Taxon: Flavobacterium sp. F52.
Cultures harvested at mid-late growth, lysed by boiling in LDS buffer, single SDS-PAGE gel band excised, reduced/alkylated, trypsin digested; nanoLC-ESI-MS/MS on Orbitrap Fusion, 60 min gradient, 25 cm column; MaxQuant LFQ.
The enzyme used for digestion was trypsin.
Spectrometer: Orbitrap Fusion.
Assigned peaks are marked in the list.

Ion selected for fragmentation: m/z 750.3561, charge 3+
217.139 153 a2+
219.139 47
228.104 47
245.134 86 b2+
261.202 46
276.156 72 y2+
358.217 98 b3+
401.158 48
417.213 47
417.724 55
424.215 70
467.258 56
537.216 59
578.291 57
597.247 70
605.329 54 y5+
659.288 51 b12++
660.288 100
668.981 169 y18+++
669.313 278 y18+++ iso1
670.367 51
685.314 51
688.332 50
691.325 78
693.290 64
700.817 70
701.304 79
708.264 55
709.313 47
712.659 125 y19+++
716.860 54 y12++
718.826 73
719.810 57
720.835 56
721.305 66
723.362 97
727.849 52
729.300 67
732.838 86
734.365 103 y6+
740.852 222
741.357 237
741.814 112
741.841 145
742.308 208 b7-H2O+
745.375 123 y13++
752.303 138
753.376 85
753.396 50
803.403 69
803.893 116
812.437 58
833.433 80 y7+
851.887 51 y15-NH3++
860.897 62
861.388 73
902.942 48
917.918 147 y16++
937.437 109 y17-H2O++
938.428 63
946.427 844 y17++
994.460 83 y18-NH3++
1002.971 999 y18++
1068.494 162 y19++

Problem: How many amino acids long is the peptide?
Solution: Number of residues: 20.

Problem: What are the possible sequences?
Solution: IMIGDDDGKEQDVVESNKEK [99%]